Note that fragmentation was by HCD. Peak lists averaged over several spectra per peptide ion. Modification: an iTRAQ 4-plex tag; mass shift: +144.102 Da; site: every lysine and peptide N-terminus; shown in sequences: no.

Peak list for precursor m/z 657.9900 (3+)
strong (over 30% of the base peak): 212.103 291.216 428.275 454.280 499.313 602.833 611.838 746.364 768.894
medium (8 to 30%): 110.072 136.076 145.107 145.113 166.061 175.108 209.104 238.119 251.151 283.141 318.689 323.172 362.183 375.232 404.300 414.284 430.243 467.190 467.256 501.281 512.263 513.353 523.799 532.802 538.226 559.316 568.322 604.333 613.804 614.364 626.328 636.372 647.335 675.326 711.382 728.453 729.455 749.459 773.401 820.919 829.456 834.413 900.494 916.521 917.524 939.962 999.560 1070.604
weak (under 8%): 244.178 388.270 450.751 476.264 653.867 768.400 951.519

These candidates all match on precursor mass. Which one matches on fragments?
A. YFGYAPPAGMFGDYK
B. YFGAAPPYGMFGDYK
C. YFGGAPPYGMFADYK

Answer: A (YFGYAPPAGMFGDYK).

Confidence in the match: confident, 99%
Explained peaks: 291.216 -> y1; 454.280 -> y2; 626.328 -> y4; 773.401 -> y5; 613.804 -> y10++; 512.263 -> b3; 675.326 -> b4; 746.364 -> b5; 647.335 -> a4; 323.172 -> internal PPAG; 136.076 -> Imm-Y; 145.107 -> whole tag